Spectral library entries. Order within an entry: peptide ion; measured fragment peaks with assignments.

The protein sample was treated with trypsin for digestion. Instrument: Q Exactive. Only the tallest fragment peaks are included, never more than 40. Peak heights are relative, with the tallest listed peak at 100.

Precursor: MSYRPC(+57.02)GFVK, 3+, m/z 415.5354
86.0957=43 104.0532=90[Imm-M] 110.0719=6 117.0665=5 120.0814=47[Imm-F] 129.1024=48[y1-H2O] 130.0865=51[y1-NH3] 136.0759=9[Imm-Y]
145.0610=5 147.1133=53[y1] 175.1192=5 187.1082=6 191.0851=12[a2] 223.1078=11 246.1816=11[y2] 248.1607=6
260.0882=13 291.1200=21 407.2047=13[int. SYR] 462.1807=5[int. PC(+57.02)GF] 590.2898=5 634.2780=6 684.2891=10 693.3136=6
707.3575=17[y6] 721.3105=48 753.3506=16 769.3627=10 781.3446=21 840.3838=100 846.4303=7[y7-NH3] 852.4255=17
867.3654=15 868.3796=96 878.3663=6 939.4496=90 949.4364=5 967.4481=32 1026.5195=22[y8] 1113.5518=80[y9]
P(correct): 0.99

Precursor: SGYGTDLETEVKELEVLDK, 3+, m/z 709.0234
147.1110=22[y1] 193.0974=20[int. GY-CO] 199.9354=8 201.1238=13[int. DL-CO] 215.1394=8[int. LE-CO] 221.0926=10[int. GY] 228.1352=5 229.1191=12[int. DL]
233.1650=5 243.1347=13[int. LE] 256.0934=13[int. GTD-H2O] 262.1401=36[y2] 263.1029=5 274.1036=17[int. GTD] 290.1141=6[b3-H2O] 375.2235=23[y3]
451.2311=5 474.2942=16[y4] 536.8171=5[y9^2] 599.3423=10 698.4147=5[y6-H2O] 716.4203=13[y6] 772.9265=8[y13^2] 827.4534=12[y7-H2O]
829.4357=14 845.4651=33[y7] 881.4677=8 892.4556=6 900.9695=6[y16-NH3^2] 973.5591=52[y8] 1072.6238=37[y9] 1201.6692=8[y10]
1302.7161=82[y11] 1377.7594=5 1431.7532=17[y12] 1545.8481=7 1659.8663=5[y14] 1760.9244=10[y15] 1799.9281=25[y16-H2O] 1817.9418=100[y16]
P(correct): 0.99

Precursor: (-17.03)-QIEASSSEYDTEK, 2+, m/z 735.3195
102.0539=41[Imm-E] 129.0664=7 129.1026=5[y1-H2O] 130.0864=7[y1-NH3] 147.1132=8[y1] 159.0769=6[int. AS] 173.0923=4[int. EA-CO] 183.0767=7[int. EA-H2O]
197.1288=73[a2] 201.0876=20[int. EA] 217.0823=6[int. SE] 225.1237=55[b2] 258.1455=6[y2-H2O] 270.1089=11 276.1563=7[y2] 326.1714=16[a3]
354.1667=83[b3] 362.1346=6[int. SEY-H2O] 377.2040=35[y3] 379.1989=5 380.1453=7[int. SEY] 425.2032=20[b4] 474.2227=6[y4-H2O] 492.2315=30[y4]
494.2262=7[b5-H2O] 512.2364=10[b5] 655.2944=51[y5] 766.3290=6[y6-H2O] 784.3376=28[y6] 853.3599=6[y7-H2O] 871.3699=63[y7] 922.3809=5
940.3904=9[y8-H2O] 958.4026=89[y8] 1009.4093=11 1027.4260=14[y9-H2O] 1045.4331=100[y9] 1098.4597=6[y10-H2O] 1116.4722=32[y10] 1140.4598=10
P(correct): 0.99

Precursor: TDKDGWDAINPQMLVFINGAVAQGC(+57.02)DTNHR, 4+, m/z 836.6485
243.1095=6[int. NGA] 312.1787=5[y2] 326.1716=12 342.1490=25 357.1591=10[int. PQM] 360.2284=5[int. LVF] 417.1778=9 460.2052=5[b4]
470.2448=7[int. PQML] 527.2705=15[y4] 569.3146=6[int. PQMLV] 703.3049=7[b6] 716.3820=6[int. PQMLVF] 796.4229=10 818.3328=10[b7] 859.3481=54[y7]
867.4585=19 887.4077=6 889.3688=25[b8] 912.9172=6 925.4199=5 970.3809=7[y8-NH3] 987.4031=28[y8] 1001.9714=9[y18^2]
1002.4568=21[b9] 1058.4438=100[y9] 1095.5688=6 1116.4954=29[b10] 1157.5132=39[y10] 1285.5741=34[y12] 1396.7091=23 1399.6168=79[y13]
1512.6821=23[y14] 1659.7554=34[y15] 1758.8263=18[y16] 1871.9224=9[y17] 1887.8207=24 2034.9680=21 2097.9556=40 4643.0161=24
P(correct): 0.99